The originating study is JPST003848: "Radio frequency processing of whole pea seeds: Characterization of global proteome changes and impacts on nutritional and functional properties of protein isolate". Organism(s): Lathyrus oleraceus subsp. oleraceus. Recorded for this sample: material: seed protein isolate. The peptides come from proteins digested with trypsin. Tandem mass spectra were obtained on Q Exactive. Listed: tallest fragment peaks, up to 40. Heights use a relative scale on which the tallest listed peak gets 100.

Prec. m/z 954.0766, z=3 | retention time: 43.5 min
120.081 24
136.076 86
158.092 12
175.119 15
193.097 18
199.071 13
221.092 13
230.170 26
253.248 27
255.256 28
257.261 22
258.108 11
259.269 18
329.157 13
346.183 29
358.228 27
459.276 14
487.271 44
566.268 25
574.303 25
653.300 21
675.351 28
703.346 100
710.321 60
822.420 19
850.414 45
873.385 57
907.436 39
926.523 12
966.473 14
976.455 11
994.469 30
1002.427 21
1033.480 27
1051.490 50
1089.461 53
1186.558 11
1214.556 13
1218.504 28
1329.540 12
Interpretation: [+229.1629]-QESEFGSGYGDGAQESEYGSGYGGGR
Match confidence: very strong, 99%
Other possibilities: none found
PTMs: a TMT 6/10/11-plex tag on the N-terminus
Monoisotopic mass: 2859.2059 Da
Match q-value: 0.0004
Taxon: Pisum sativum
Residues the ladder does not order: G10-Q14, G21-Y22
Matched peaks:
b4+ 703.346
Y immonium 136.076
y8+ 710.321
y9+ 873.385
y11+ 1089.461
b8+ 1051.490
b5+ 850.414
b2+ 487.271
b6+ 907.436
b7+ 994.469
y4+ 346.183
a4+ 675.351
y12+ 1218.504
b1+ 358.228
b8-H2O+ 1033.480
whole tag 230.170
y6+ 566.268
b3+ 574.303
F immonium 120.081
y10+ 1002.427
y7+ 653.300
a5+ 822.420
internal GY-CO 193.097
y1+ 175.119
a7+ 966.473
a2+ 459.276
internal GY 221.092
y4-NH3+ 329.157
b9+ 1214.556
y1-NH3+ 158.092
y13-NH3+ 1329.540
b7-H2O+ 976.455
internal QE 258.108
a9+ 1186.558